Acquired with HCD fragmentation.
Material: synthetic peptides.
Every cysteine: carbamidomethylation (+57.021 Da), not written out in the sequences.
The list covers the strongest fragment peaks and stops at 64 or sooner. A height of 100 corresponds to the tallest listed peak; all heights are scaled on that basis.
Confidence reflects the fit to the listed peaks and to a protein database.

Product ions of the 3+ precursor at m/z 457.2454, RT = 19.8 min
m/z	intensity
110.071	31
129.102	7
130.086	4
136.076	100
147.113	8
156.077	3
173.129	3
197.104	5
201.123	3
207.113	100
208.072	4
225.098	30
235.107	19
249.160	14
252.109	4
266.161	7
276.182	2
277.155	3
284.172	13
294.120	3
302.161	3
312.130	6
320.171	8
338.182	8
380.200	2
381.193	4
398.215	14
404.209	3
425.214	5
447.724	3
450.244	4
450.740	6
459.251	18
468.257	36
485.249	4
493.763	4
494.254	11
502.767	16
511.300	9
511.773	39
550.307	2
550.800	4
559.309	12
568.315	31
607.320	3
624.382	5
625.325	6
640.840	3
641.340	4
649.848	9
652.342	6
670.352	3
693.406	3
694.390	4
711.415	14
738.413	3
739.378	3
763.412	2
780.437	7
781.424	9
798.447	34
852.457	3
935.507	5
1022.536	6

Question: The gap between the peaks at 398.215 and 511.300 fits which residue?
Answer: The peaks are 113.085 apart, matching leucine or isoleucine (L/I) with residue mass 113.084.

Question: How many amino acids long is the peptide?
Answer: Its length is 12 residues.

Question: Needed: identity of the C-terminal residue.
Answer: Lysine, written K.

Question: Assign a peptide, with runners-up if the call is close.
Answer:
#1 AYISHSSLINHK: 0.99

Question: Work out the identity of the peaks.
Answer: 110.071 (imm. H), 129.102 (y1-H2O), 130.086 (y1-NH3), 136.076 (imm. Y), 147.113 (y1), 173.129 (int. IS-CO), 197.104 (int. SH-CO), 201.123 (int. IS), 207.113 (a2), 225.098 (int. SH), 235.107 (b2), 249.160 (int. YI-CO), 252.109 (int. NH), 266.161 (y2-H2O), 277.155 (int. YI), 284.172 (y2), 294.120 (int. SHS-H2O), 312.130 (int. SHS), 320.171 (int. ISH-H2O), 338.182 (int. ISH), 381.193 (y3-NH3), 398.215 (y3), 425.214 (int. ISHS), 459.251 (y8-H2O(2+)), 468.257 (y8(2+)), 502.767 (y9-H2O(2+)), 511.300 (y4), 511.773 (y9(2+)), 559.309 (y10-H2O(2+)), 568.315 (y10(2+)), 624.382 (y5), 640.840 (y11-H2O(2+)), 641.340 (y11-NH3(2+)), 649.848 (y11(2+)), 693.406 (y6-H2O), 694.390 (y6-NH3), 711.415 (y6), 780.437 (y7-H2O), 781.424 (y7-NH3), 798.447 (y7), 935.507 (y8), 1022.536 (y9)

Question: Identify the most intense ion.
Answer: m/z 136.076 corresponds to imm. Y, i.e. the immonium ion of tyrosine.

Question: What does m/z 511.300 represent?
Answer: m/z 511.300 = y4; the last 4 residues (INHK), charge 1+.